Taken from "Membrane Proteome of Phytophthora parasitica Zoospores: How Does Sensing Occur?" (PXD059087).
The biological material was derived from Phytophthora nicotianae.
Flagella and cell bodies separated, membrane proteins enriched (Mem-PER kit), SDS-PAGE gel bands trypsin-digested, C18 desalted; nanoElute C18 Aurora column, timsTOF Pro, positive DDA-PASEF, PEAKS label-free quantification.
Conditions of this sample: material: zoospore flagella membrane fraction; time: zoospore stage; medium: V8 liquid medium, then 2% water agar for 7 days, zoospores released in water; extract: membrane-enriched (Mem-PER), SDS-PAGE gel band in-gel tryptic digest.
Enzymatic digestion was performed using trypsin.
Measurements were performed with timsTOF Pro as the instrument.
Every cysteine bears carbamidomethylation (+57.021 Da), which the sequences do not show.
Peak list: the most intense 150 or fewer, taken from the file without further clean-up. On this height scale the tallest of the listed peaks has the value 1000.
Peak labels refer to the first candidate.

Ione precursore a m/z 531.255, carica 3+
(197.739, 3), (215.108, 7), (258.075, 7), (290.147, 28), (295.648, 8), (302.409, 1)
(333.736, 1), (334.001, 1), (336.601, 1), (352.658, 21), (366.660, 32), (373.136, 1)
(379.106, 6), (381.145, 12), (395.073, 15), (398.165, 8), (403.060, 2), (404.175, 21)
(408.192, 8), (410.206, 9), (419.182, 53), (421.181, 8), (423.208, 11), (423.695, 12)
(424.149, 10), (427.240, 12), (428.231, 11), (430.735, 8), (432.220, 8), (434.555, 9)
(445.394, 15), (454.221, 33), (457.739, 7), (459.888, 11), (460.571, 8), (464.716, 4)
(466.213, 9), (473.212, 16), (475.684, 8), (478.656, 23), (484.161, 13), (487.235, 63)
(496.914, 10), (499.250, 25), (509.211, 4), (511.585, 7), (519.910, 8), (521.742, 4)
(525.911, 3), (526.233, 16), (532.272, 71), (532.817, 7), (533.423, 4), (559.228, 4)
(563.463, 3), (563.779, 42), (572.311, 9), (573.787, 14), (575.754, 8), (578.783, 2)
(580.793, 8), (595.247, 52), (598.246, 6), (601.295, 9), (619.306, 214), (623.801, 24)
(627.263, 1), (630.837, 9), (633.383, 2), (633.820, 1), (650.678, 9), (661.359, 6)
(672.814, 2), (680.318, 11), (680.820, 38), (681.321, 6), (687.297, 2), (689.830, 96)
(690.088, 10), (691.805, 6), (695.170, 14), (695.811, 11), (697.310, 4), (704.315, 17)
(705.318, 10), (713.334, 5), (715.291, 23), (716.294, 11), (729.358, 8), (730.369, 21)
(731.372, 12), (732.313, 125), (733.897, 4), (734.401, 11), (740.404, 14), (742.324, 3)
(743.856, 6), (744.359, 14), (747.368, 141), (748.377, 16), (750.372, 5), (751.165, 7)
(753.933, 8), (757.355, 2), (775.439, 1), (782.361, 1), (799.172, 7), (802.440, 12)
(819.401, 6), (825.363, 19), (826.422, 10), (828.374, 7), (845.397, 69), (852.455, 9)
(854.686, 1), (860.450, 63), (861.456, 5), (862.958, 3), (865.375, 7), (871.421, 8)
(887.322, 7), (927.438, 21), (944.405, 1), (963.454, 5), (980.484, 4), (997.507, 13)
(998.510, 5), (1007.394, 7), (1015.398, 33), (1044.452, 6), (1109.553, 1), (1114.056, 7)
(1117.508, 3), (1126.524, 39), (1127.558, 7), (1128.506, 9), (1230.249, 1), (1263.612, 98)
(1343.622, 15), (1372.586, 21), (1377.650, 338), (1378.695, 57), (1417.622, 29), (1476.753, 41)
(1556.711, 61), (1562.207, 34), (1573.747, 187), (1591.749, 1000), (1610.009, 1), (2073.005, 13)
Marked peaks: y2 +DR (290.15); y3 +E (419.18); y5 +SI (619.31); y6 +Q (747.37); y7 +L (860.45); y7++ (430.74); y8 +H (997.51); y8++ (499.25); y9++ +E (563.78); y10 +H (1263.61); y11 +N (1377.65); y11+++ (459.89); b4 (466.21); b5 +E (595.25); b6 +H (732.31); b6++ (366.66); b7 +L (845.40); b7++ (423.21); b8++ +Q (487.24); b12 (1417.62); y5-H2O (601.30); y6-H2O (729.36); y8-NH3 (980.48); y10-NH3++ (623.80); y11-H2O++ (680.32); y11-NH3++ (680.82); b6-NH3 (715.29); b7-NH3 (828.37); b9-H2O++ (521.74); b10-NH3++ (578.78); a6 (704.32); parent (1591.75); y11-NH3++ 13C (681.32); a6 13C (705.32); b6-NH3 13C (716.29); y6 13C (748.38); y7 13C (861.46); y8 13C (998.51)
Peptide: DVNHEHLQSIEDR (very high)
Mods: none | Share of listed intensity explained: 64% | Cleavages seen: 10 of 12 | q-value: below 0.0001 | Measured neutral mass: 1590.743 Da | Residues whose order the peaks leave open: D1-V2, S9-I10